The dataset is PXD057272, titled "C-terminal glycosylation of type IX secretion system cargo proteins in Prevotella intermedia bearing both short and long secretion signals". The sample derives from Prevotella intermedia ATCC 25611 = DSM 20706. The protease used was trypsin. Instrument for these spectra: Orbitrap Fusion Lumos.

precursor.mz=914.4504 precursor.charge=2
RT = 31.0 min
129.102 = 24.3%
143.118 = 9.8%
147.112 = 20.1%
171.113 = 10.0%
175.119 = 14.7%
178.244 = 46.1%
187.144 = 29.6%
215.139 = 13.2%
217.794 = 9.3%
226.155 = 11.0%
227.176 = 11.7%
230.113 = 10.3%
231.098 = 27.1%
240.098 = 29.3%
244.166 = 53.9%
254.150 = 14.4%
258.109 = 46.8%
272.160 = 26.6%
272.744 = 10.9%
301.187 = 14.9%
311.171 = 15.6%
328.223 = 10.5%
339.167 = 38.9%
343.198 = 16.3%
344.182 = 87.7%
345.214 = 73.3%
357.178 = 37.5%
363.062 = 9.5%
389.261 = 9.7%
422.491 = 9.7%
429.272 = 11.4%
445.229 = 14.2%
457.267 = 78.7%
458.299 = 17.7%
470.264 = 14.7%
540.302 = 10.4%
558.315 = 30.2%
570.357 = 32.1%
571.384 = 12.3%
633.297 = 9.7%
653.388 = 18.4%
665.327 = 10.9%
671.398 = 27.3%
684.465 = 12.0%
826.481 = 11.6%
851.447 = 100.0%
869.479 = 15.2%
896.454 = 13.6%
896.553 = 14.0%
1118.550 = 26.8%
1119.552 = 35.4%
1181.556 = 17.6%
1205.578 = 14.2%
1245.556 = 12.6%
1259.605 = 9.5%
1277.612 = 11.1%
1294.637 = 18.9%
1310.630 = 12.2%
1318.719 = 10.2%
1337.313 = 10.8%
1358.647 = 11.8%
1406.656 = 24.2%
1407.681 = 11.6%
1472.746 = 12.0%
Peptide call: EQVIINTW[+15.9949]YGGEM[+15.9949]KK, probability 70%
Precursor neutral mass: 1826.886 Da
Annotation: 129.102 [y1-H2O] | 147.112 [y1] | 230.113 [a2] | 240.098 [b2-H2O] | 258.109 [b2] | 339.167 [b3-H2O] | 357.178 [b3] | 470.264 [b4] | 665.327 [y6] | 1181.556 [y10-CH4SO] | 1245.556 [y10] | 1259.605 [b11-H2O] | 1277.612 [b11] | 1294.637 [y11-CH4SO] | 1358.647 [y11] | 1406.656 [b12]